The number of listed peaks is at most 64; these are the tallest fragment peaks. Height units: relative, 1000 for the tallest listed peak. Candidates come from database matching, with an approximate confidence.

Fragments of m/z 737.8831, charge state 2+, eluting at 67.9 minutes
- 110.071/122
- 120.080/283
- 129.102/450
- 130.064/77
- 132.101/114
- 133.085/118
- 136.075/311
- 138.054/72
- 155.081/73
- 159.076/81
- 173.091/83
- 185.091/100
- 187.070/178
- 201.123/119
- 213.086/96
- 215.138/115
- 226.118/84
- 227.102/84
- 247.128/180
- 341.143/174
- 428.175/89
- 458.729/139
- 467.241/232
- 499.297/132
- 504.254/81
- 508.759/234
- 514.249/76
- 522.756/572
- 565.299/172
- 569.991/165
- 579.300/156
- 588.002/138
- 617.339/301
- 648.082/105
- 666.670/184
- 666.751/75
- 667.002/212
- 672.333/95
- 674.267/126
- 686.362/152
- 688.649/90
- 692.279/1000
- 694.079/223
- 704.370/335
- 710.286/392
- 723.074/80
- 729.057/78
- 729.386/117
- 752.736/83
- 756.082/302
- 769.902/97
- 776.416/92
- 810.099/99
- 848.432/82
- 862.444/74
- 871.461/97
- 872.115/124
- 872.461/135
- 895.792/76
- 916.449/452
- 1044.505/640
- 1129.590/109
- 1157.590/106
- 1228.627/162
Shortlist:
1. PSRYISPDQLADL | 0.99
Modified residues: none | Calculated mass: 1473.7464 Da | Intensity explained: 38% | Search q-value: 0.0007 | From protein: Alpha-enolase (ENO1, P06733) | Protein positions: 267-279 | Species: Homo sapiens | Neutral mass: 1473.752 Da
Annotation: y1 (132.101), Imm-Y (136.075), b2 (185.091), y2 (247.128), internal-PDQ (341.143), internal-SPDQ (428.175), b8^2 (458.729), b4 (504.254), b9-NH3^2 (514.249), b9^2 (522.756), b10^2 (579.300), b5 (617.339), b12^2 (672.333), b6-H2O (686.362), b6 (704.370), b8 (916.449), b9 (1044.505), a10 (1129.590), b10 (1157.590), b11 (1228.627)

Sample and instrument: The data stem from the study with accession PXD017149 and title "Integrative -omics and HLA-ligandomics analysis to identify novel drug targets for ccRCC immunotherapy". The sample was obtained from Homo sapiens. Sample conditions: material: tumor tissue; clinical group: clear cell renal cell carcinoma; extract: HLA class II peptides (Tü39 and L243 immunoprecipitation). Enzyme field: none; sample not digested. Spectra from LTQ Orbitrap, fragmentation method HCD.